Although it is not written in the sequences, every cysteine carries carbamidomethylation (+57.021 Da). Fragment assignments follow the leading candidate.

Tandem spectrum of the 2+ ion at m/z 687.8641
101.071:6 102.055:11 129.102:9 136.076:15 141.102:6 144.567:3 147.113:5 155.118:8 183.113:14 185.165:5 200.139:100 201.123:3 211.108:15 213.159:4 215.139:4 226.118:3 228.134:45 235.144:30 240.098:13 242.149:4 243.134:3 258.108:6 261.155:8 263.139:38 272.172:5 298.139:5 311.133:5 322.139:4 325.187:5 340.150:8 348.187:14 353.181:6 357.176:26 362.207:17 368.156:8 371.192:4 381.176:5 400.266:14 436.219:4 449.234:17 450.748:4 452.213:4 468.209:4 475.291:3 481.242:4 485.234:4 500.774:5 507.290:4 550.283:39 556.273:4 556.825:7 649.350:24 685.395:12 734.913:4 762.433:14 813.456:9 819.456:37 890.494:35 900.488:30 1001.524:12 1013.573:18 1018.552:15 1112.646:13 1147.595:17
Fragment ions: 101.071 (Q immonium), 102.055 (E immonium), 129.102 (y1-H2O), 147.113 (y1), 183.113 (VT-H2O internal), 185.165 (LV-CO internal), 200.139 (a2), 201.123 (VT internal), 211.108 (b2-NH3), 213.159 (LV internal), 215.139 (LE-CO internal), 228.134 (b2), 240.098 (EQ-H2O internal), 242.149 (AGL internal), 243.134 (LE internal), 258.108 (EQ internal), 261.155 (y2), 340.150 (b3-NH3), 348.187 (y3), 353.181 (LEQ-H2O internal), 357.176 (b3), 371.192 (LEQ internal), 449.234 (y4), 468.209 (b4-NH3), 485.234 (b4), 500.774 (y10-H2O^2+), 550.283 (y5), 556.273 (b5), 649.350 (y6), 762.433 (y7), 819.456 (y8), 890.494 (y9), 1001.524 (y10-NH3), 1018.552 (y10), 1147.595 (y11)
Matches:
* NLEQAGLVTTSNK [99%]
Formula: C57H99N17O22; Monoisotopic mass: 1373.7151 Da; Explained intensity: 65%; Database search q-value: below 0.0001; Protein: IQ motif containing GTPase activating protein 2 (iqgap2, A0A8C4IQQ0); Measured neutral mass: 1373.714 Da

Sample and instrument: Sample: Dicentrarchus labrax. Conditions of this sample: material: liver; time: 85 days of feeding. Proteolysis was carried out with trypsin. Measurements were performed with Q Exactive as the instrument.